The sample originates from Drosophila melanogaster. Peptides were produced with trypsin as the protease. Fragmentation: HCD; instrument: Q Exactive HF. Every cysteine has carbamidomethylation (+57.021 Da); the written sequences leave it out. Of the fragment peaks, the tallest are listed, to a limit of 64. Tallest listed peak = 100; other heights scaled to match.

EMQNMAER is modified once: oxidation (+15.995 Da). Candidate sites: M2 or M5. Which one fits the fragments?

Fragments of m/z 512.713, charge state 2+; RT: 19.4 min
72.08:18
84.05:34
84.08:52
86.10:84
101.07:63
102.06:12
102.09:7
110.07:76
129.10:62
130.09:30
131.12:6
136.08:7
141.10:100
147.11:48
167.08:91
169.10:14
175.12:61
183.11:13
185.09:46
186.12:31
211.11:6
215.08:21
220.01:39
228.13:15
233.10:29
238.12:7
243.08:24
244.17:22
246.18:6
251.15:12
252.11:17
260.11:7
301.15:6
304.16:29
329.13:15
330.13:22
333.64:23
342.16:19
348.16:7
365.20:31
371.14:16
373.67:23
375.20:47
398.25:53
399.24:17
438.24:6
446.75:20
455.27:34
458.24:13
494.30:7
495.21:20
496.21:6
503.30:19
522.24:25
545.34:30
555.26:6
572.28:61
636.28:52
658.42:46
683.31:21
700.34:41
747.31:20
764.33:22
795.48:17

M5 accounts for y4+ at 522.24, y5+ at 636.28 and y6+ at 764.33, which M2 cannot do. EMQNM[Oxidation]AER, with M5 as the site.

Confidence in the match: very high, 99%
Assignments: 84.05 imm E-H2O, 101.07 imm Q, 102.06 a1+, 175.12 y1+, 233.10 a2+, 243.08 b2-H2O+, 304.16 y2+, 371.14 b3-H2O+, 373.67 y6-H2O++, 375.20 y3+, 458.24 y4-CH4SO+, 522.24 y4+, 572.28 y5-CH4SO+, 636.28 y5+, 700.34 y6-CH4SO+, 747.31 y6-NH3+, 764.33 y6+